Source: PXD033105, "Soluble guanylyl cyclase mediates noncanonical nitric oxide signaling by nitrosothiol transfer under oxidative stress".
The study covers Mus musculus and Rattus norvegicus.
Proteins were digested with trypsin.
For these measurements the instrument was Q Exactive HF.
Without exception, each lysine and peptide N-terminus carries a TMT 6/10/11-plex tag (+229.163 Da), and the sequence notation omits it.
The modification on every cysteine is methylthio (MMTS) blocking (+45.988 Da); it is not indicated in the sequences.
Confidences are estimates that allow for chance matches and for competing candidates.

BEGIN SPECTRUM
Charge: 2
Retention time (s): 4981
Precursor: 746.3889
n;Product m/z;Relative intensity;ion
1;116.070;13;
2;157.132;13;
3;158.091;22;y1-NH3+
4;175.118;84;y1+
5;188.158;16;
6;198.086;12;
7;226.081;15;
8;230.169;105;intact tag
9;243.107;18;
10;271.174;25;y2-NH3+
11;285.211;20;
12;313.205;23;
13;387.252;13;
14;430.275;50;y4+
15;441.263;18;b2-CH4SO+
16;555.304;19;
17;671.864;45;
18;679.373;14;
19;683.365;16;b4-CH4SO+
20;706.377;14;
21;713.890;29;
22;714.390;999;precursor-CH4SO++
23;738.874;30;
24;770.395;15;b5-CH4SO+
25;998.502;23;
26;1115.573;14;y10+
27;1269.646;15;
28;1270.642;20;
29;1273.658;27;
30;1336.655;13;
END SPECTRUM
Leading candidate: M[+15.9949]QNQSVEAALR
Assignment confidence: fairly high
Chemical formula: C58[13C]4H107N18[15N]O21S
Monoisotopic mass: 1490.7714 Da
Mass error: -5.5 ppm
Cleavages seen: 3 of 10
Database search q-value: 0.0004
Residues whose order the peaks leave open: Q2-E7, A8-L10